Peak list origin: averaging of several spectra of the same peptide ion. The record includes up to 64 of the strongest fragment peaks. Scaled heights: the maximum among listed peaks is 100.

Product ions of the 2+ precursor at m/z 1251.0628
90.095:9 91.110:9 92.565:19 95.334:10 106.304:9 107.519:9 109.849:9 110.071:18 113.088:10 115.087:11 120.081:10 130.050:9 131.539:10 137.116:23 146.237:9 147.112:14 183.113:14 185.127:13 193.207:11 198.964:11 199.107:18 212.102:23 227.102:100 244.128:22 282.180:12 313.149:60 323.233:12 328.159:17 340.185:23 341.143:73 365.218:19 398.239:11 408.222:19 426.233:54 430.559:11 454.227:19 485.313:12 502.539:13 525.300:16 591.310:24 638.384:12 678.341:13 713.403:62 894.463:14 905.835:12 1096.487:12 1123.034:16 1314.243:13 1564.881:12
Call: GGPEIVNNLGC(+57.02)ADCHNTASPEFAK, strong
Taxon: Escherichia coli
Residues whose order the peaks leave open: G1-P3, V6-L9, G10-A18, P20-E21, F22-A23
Fragment assignments:
* 341.143 = b4+
* 313.149 = a4+
* 426.233 = a5+
* 591.310 = y5+
* 212.102 = b3+
* 340.185 = int. PEI
* 454.227 = b5+
* 365.218 = y3+
* 110.071 = imm H
* 328.159 = int. VNN
* 147.112 = y1+
* 894.463 = b9+
* 678.341 = y6+
* 120.081 = imm F

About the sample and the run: Organism: Escherichia coli. Method used for fragmentation: HCD.